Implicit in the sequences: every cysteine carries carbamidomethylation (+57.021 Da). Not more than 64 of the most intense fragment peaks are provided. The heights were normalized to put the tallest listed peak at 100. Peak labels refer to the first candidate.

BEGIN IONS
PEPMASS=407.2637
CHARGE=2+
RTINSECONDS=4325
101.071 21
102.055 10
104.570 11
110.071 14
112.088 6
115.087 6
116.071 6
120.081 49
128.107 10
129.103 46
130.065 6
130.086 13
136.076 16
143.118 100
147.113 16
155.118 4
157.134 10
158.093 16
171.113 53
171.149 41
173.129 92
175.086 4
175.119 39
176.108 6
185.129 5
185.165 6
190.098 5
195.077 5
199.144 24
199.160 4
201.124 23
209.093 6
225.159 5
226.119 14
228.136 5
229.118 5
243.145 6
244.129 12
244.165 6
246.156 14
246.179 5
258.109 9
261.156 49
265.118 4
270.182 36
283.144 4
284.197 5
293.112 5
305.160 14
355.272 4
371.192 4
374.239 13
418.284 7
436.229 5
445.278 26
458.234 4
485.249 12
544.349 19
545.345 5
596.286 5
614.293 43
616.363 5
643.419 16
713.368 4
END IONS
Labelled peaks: 147.113 (y1 +K), 261.156 (y2 +N), 374.239 (y3 +I), 445.278 (y4 +A), 544.349 (y5 +V), 643.419 (y6 +V), 171.113 (b2 +AV), 270.182 (b3 +V), 129.103 (y1-H2O), 130.086 (y1-NH3), 243.145 (y2-H2O), 244.129 (y2-NH3), 143.118 (a2), 284.197 (internal VAI)
Putative peptide: AVVVAINK - 99%
PTMs: none
Elemental formula: C37H68N10O10
Calculated mass: 812.5120 Da
Error: +1.1 ppm
Intensity explained: 39%
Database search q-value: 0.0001
Protein match: GTPase Der (der, Q7WHN4)
Protein positions: 298-305
Measured neutral mass: 812.513 Da
Stretches of unproven order: A1-V2

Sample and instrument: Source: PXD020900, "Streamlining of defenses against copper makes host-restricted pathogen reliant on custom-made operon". Taxon: Bordetella bronchiseptica. Conditions of this sample: material: cells; medium: Stainer-Scholte medium. The peptides result from digestion with trypsin. Run on Q Exactive.